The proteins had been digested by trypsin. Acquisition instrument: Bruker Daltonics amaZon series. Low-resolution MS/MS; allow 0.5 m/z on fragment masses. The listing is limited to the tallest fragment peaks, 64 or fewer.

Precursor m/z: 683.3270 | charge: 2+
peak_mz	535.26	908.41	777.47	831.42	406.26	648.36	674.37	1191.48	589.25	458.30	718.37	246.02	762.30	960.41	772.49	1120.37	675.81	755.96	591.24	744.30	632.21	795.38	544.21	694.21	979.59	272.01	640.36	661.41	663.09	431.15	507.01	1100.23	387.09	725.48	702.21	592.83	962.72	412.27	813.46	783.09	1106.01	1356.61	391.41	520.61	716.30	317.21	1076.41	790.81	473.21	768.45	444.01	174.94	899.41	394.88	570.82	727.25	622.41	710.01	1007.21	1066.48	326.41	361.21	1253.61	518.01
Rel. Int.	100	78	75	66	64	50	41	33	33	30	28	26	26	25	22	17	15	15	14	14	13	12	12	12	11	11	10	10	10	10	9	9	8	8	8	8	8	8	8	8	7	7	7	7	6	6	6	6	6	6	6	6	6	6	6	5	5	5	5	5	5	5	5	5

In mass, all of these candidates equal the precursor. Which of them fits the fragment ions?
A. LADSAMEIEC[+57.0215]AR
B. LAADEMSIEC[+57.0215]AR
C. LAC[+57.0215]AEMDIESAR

A, sequence LADSAMEIEC[+57.0215]AR. Matched b and y fragment ions: 18 for A, 11 for B and 7 for C.

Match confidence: confident
Annotation: 387.09 (b(4)), 406.26 (y(3)), 458.30 (b(5)), 535.26 (y(4)), 589.25 (b(6)), 591.24 (y(10) 2+), 648.36 (y(5)), 674.37 (p-H2O 2+), 718.37 (b(7)), 777.47 (y(6)), 813.46 (b(8)-H2O), 831.42 (b(8)), 908.41 (y(7)), 960.41 (b(9)), 979.59 (y(8)), 1066.48 (y(9)), 1120.37 (b(10)), 1191.48 (b(11))